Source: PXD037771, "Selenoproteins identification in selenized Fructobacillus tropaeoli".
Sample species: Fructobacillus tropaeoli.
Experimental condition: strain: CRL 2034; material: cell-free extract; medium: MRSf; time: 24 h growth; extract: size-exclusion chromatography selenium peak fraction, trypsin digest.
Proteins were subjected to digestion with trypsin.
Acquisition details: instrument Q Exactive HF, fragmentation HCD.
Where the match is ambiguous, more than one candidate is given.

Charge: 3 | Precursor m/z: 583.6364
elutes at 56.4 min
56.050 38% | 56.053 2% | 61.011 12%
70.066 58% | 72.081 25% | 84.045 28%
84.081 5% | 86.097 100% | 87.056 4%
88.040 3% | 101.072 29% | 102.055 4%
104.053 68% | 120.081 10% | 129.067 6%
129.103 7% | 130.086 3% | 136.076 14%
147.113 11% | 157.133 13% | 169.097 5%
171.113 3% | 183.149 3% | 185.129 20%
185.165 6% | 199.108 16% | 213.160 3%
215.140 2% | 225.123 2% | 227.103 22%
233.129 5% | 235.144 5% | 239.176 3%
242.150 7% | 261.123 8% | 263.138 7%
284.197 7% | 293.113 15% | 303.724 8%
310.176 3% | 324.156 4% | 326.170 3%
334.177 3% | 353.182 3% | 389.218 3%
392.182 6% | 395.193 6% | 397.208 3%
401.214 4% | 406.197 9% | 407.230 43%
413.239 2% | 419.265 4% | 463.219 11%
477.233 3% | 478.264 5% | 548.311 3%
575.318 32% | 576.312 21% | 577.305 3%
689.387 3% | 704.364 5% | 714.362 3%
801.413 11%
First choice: IAVYELQMPEPAPYK
Certainty: 0.99
Also possible: -
PTMs: none | Elemental formula: C82H125N17O23S | Mass error: +1.1 ppm | Intensity explained: 81% | Protein's organism: Fructobacillus tropaeoli | Neutral mass: 1747.887 Da | Order not shown by the fragments: I1-A2, Y4-L6, Q7-M8
Peaks accounted for: 86.097 is immonium L/I, 104.053 is immonium M, 70.066 is immonium P, 407.230 is y3, 575.318 is y5, 101.072 is immonium Q, 84.045 is immonium E-18, 72.081 is immonium V, 227.103 is internal-PE, 185.129 is b2, 199.108 is internal-PE-28, 293.113 is internal-YE, 136.076 is immonium Y, 157.133 is a2, 147.113 is y1, 801.413 is y7, 463.219 is internal-AVYE, 406.197 is internal-YEL, 261.123 is internal-PY, 263.138 is internal-VY, 284.197 is b3, 129.103 is y1-18, 242.150 is internal-LQ, 392.182 is internal-VYE, 395.193 is internal-PEPA, 235.144 is internal-VY-28, 233.129 is internal-PY-28, 169.097 is internal-PA, 84.081 is immonium K-17, 478.264 is y4, 704.364 is y6, 324.156 is internal-PEP, 401.214 is y7^2, 102.055 is immonium E, 130.086 is y1-17, 334.177 is internal-AVY, 689.387 is b6, 389.218 is y3-18, 171.113 is internal-AV, 310.176 is y2